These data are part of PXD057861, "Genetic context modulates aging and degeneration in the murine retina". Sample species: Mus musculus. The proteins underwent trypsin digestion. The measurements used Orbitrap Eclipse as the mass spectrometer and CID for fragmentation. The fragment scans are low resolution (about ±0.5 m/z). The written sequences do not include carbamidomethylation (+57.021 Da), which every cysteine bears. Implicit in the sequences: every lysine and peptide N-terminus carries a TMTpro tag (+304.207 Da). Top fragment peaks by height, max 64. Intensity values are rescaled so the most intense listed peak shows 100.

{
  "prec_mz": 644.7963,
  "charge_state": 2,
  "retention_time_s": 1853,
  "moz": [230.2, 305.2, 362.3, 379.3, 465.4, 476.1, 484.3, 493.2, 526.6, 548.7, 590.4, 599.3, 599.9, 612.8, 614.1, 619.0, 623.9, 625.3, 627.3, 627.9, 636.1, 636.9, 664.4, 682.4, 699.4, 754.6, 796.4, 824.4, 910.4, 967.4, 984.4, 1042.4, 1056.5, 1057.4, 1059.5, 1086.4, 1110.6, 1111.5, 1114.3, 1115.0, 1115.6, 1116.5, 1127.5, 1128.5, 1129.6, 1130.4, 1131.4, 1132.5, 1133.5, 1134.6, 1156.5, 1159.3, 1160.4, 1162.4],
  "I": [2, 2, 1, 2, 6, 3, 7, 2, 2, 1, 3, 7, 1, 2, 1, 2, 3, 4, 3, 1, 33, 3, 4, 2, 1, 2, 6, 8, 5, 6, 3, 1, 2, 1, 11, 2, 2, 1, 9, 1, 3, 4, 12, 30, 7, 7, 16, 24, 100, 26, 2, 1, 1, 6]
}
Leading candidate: CCGNNGFR (99%)
Modifications: only the fixed ones; Intensity explained: 21%; Bond coverage: 6 of 7; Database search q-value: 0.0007; From protein: Peripherin-2 (Prph2, P15499); Taxon: Mus musculus; Measured neutral mass: 1287.578 Da; Residues the ladder does not order: G3-N4
Interpreted peaks: [(379.3, "y3+"), (465.4, "b1+"), (493.2, "y4+"), (590.4, "y5-NH3+"), (625.3, "b2+"), (636.1, "precursor-H2O++"), (796.4, "b4+"), (824.4, "y7+"), (910.4, "b5+"), (967.4, "b6+"), (1114.3, "b7+")]